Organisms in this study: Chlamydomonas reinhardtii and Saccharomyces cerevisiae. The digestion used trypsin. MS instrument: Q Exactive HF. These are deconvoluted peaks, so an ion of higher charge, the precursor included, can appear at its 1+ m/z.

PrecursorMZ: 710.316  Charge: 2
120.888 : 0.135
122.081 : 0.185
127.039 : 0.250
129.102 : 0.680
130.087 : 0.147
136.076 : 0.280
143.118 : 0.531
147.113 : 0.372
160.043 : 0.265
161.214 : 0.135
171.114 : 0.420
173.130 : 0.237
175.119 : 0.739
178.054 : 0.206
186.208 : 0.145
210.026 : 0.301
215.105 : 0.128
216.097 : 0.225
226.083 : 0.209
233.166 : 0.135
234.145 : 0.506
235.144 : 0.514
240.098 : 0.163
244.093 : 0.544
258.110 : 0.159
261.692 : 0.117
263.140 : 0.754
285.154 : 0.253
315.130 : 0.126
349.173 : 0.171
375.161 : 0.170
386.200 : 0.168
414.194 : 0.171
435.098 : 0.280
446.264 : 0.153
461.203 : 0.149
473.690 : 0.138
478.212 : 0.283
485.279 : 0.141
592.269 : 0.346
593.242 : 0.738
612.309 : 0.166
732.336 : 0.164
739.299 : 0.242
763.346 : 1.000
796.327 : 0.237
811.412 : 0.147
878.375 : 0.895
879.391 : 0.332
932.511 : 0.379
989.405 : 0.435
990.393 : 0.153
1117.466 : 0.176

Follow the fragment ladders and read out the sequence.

A precursor at m/z 710.316 with charge 2+ means a neutral mass of 1418.617 Da.

y series read C-terminus first; origin at water plus a proton (19.018):
y1 147.113: +128.095 = K
y2 234.145: +87.032 = S
y3 349.173: +115.028 = D
y4 478.212: +129.039 = E
y5 593.242: +115.030 = D
y7 763.346: +170.104 = tentatively A + V, or G + L/I, order unknown
y8 878.375: +115.029 = D
From the final y ion to the full peptide (MH+): 541.25 = an unassigned stretch

b series from the N-terminal end, starting value H+ (1.007):
b2 171.114: +170.107 = tentatively A + V, or G + L/I, order unknown
b3 285.154: +114.040 = N
b4 414.194: +129.040 = E

b 414.194 plus y 878.375 differs from the neutral mass plus two protons by 128.06 = Q

Reading, N- to C-terminus: <gap 170.107>NEQD<gap 170.104>DEDSK (unresolved stretches are given as masses).

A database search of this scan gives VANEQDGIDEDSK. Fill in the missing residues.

170.107 Da is VA, whose residues add up to 170.106.
170.104 Da is GI, whose residues add up to 170.106.
Total: 1418.616 Da calculated, 1418.617 Da from the precursor.

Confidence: 0.99
Peak identities: 129.102: y1-H2O; 130.087: y1-NH3; 143.118: a2; 147.113: y1; 171.114: b2; 234.145: y2; 285.154: b3; 315.130: ANE internal; 349.173: y3; 414.194: b4; 478.212: y4; 593.242: y5; 763.346: y7; 878.375: y8; 989.405: y9-NH3; 1117.466: y10-H2O